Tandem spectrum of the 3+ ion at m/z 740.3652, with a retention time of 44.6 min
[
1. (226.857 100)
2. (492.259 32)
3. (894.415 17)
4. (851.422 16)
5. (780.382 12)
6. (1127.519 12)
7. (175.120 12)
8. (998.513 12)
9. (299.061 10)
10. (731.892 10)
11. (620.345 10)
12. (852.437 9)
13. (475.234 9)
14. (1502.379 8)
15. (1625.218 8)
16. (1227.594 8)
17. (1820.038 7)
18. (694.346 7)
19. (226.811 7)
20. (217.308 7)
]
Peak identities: 175.12 y1 | 492.26 y4 | 620.35 y5 | 780.38 y6 | 851.42 y7 | 1127.52 y9 | 894.42 b8 | 475.23 y4-NH3
Shortlist:
  KLYSETGDVVEFAC[Carbamidomethyl]KPGYR: probable, 90%
Mass error: +0.4 ppm | Bonds covered: 7 of 18 | Stretches of unproven order: K1-D8, E11-F12, P16-Y18

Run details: Sample: Equus caballus. Conditions of this sample: health: non-pregnant; time: day 14 post-ovulation. Enzymatic digestion was performed using trypsin. The technique used to fragment the peptides was HCD.